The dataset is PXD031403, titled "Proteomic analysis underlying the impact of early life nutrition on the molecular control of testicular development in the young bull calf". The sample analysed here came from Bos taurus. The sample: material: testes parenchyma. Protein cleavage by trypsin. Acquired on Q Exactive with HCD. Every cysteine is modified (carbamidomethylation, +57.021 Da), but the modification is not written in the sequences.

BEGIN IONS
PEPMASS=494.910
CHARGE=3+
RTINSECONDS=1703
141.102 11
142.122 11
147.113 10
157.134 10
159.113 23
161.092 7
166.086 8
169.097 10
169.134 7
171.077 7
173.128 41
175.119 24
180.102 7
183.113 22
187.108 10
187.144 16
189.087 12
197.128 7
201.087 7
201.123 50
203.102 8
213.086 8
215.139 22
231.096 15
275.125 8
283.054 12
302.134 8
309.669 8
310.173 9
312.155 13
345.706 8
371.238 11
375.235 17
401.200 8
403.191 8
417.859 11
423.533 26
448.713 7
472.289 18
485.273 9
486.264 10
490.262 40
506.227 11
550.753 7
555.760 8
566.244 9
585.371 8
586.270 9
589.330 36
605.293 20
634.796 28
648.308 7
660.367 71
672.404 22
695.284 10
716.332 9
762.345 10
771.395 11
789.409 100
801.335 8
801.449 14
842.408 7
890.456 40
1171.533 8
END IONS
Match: LTPAEEESNSLHR (0.90)
Formula: C61H99N19O24 | Backbone bonds with an ion: 6 of 12 | From protein: Metaxin (MTX3, A0AAA9RVH2) | Position in protein: 297-309 | Measured neutral mass: 1481.708 Da
Fragment ions: 175.119 -> y1 | 187.144 -> a2 | 197.128 -> b2-H2O | 215.139 -> b2 | 423.533 -> y11^3 | 550.753 -> y9^2 | 586.270 -> y10^2 | 634.796 -> y11^2 | 842.408 -> y7 | 1171.533 -> b11
Probable co-eluting peptide: VTEAVDVTR, charge 2, m/z 495.27; its peaks: 201.123 -> b2 | 375.235 -> y3 | 401.200 -> b4 | 490.262 -> y4 | 589.330 -> y5 | 660.367 -> y6 | 789.409 -> y7 | 890.456 -> y8